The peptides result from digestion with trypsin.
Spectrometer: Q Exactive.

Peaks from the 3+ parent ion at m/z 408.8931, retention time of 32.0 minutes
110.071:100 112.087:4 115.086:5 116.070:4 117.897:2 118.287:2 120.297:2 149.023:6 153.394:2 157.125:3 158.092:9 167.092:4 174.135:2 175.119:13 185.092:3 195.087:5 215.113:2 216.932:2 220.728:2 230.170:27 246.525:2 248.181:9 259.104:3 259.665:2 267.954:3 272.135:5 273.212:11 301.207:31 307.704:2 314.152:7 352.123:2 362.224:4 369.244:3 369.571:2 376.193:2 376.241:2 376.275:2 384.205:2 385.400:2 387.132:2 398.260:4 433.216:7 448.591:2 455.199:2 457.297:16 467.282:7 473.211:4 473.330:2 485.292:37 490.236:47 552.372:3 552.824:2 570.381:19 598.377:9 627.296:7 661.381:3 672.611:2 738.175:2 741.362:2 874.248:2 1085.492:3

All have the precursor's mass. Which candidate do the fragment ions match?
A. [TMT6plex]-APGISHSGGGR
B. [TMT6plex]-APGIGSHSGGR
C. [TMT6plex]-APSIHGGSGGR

[TMT6plex]-APSIHGGSGGR (C). The number of matched b and y ions is 4 for A, 4 for B and 10 for C.

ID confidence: very high
Explained peaks:
m/z 110.071: imm H
m/z 112.087: imm R-NH3
m/z 158.092: y1-NH3
m/z 167.092: int HG-CO
m/z 175.119: y1
m/z 185.092: int PS
m/z 195.087: int HG
m/z 215.113: y2-NH3
m/z 230.170: intact tag
m/z 259.104: int GGSG
m/z 272.135: y3-NH3
m/z 273.212: a1
m/z 301.207: b1
m/z 314.152: y7^2
m/z 376.193: y4
m/z 398.260: b2
m/z 433.216: y5
m/z 457.297: a3
m/z 467.282: b3-H2O
m/z 473.211: y6-NH3
m/z 485.292: b3
m/z 490.236: y6
m/z 570.381: a4
m/z 598.377: b4
m/z 627.296: y7